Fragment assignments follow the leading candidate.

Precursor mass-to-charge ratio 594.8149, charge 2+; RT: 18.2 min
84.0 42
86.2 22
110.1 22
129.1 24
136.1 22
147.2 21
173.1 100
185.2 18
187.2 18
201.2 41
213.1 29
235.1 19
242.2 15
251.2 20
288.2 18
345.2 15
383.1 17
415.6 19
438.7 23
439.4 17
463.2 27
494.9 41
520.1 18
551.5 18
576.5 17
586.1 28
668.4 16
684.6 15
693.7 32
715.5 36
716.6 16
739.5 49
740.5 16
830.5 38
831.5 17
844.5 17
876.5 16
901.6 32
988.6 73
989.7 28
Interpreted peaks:
mz,ion
147.2,y1
345.2,y3
715.5,y6
830.5,y7
901.6,y8
988.6,y9
494.9,y9^2
551.5,y10^2
201.2,b2
288.2,b3
844.5,b8
129.1,y1-18
173.1,a2
586.1,parent-18^2
86.2,Imm-L/I
716.6,y6 13C
831.5,y7 13C
989.7,y9 13C
Candidate: SLSAN[Deamidated]DRVPTK - 0.98
Modified residues: deamidation on N5
Calculated mass: 1187.6146 Da
Share of listed intensity explained: 55%
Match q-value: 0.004
From protein: IMC-associated protein 1 (TGME49_283510, S8F567)
Protein positions: 159-169
Neutral mass: 1187.615 Da

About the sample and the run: The sample was prepared from Toxoplasma gondii. Digestion enzyme: trypsin. The mass spectrometer used for acquisition was Orbitrap Eclipse. Fragment m/z values are accurate only to about 0.5.